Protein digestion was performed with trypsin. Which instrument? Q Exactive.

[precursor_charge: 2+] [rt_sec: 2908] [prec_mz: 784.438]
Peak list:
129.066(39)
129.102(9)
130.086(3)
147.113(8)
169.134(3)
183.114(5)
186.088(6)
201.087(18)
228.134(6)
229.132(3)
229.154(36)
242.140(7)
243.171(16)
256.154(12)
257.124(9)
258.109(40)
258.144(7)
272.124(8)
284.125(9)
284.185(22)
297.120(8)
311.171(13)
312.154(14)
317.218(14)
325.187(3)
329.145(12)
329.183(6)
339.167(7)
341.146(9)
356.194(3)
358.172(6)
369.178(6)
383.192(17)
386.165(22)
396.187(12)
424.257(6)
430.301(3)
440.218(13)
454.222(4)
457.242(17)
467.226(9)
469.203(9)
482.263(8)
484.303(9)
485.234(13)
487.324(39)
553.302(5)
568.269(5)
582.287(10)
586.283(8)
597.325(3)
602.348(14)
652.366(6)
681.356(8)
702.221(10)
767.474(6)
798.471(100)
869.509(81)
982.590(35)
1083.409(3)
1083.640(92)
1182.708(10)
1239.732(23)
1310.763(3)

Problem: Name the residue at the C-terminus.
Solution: K = lysine.

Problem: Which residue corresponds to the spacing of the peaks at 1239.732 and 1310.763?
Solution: Here the gap is 71.031, a match for alanine (A) with its residue mass of 71.037.

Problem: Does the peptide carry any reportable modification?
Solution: Negative.

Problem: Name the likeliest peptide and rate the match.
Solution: GAEAGVTLAPVDGLGLK
Assignment confidence: near certain, 99%

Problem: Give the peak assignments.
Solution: 129.066 [b2]; 129.102 [y1-18]; 130.086 [y1-17]; 147.113 [y1]; 201.087 [internal-AE]; 228.134 [internal-AGV]; 243.171 [y2-17]; 258.109 [b3]; 258.144 [internal-GVT]; 272.124 [internal-AEA]; 312.154 [internal-PVD]; 317.218 [y3]; 329.145 [b4]; 329.183 [internal-AGVT]; 358.172 [a5]; 369.178 [internal-PVDG]; 383.192 [internal-APVD]; 386.165 [b5]; 430.301 [y4]; 457.242 [a6]; 467.226 [b6-18]; 482.263 [internal-PVDGL]; 485.234 [b6]; 487.324 [y5]; 568.269 [b7-18]; 586.283 [b7]; 602.348 [y6]; 681.356 [b8-18]; 798.471 [y8]; 869.509 [y9]; 982.590 [y10]; 1083.640 [y11]; 1182.708 [y12]; 1239.732 [y13]; 1310.763 [y14]

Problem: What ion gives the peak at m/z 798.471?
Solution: m/z 798.471 is y8: the last 8 residues (PVDGLGLK), charge 1+.